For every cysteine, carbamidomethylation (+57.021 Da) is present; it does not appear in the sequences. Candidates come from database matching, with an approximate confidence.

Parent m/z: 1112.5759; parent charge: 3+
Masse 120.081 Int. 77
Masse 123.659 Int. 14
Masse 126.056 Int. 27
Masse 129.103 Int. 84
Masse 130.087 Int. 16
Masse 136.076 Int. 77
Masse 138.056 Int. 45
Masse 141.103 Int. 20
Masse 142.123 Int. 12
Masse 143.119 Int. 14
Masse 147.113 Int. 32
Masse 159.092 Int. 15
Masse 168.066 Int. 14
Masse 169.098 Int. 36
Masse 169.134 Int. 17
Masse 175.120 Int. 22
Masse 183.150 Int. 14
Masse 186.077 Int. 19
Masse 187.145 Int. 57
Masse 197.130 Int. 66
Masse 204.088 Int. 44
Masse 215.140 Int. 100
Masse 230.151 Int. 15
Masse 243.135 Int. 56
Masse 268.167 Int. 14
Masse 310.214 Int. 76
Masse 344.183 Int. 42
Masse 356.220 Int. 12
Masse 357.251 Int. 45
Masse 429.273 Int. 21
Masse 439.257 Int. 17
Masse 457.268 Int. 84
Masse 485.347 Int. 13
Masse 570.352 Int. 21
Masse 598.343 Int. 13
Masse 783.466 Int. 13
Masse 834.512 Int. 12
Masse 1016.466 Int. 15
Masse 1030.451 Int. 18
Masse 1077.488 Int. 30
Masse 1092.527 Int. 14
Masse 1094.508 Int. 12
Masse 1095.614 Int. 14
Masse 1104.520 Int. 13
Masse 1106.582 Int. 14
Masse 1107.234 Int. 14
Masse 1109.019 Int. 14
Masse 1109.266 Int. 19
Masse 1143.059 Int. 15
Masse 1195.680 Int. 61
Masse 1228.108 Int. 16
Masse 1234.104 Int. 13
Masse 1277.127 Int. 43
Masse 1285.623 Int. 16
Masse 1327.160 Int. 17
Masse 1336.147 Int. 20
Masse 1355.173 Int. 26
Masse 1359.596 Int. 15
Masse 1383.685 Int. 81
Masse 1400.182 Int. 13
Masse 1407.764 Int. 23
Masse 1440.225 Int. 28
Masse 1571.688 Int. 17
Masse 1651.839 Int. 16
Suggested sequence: ITLEIGGVSCSAFLHVDEPDPTYTFTKPLK (prob. 90%)
Modifications: only the fixed ones | Molecular formula: C152H235N35O47S | Calculated monoisotopic mass: 3334.6795 Da | Error: +7.9 ppm | Bond coverage: 12 of 29 | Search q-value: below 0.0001 | Order taken from the database: I1-T2, L3-E4, G7-V8, S9-V16, D17-E18, P19-D20, P21-Y23, T24-T26, P28-L29
Fragment matches: imm F (120.081), y1-H2O (129.103), y1-NH3 (130.087), imm Y (136.076), y1 (147.113), a2 (187.145), b2-H2O (197.130), b2 (215.140), int(TK) (230.151), int(LE) (243.135), b3-H2O (310.214), int(TLE) (344.183), int(LEI) (356.220), y3 (357.251), a4 (429.273), b4-H2O (439.257), b4 (457.268), y4 (485.347), b5 (570.352), y10++ (598.343), b8 (783.466), y7 (834.512), y10 (1195.680), y22++ (1277.127), y24++ (1355.173), y25++ (1383.685), y12 (1407.764), y26++ (1440.225), y14 (1651.839)

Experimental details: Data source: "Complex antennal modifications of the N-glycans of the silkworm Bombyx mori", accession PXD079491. This one is from Bombyx mori. Silkworm proteins, HILIC-enriched and trypsin-digested in solution (or gel bands in-gel digested), run on an Ultimate 3000 nano-HPLC with PepMap precolumn and a Q Exactive HF by LC-MS/MS. Recorded for this sample: extract: HILIC glycopeptide enrichment, trypsin in-solution digest. Proteins were subjected to digestion with trypsin. Which instrument and fragmentation? Q Exactive HF and HCD.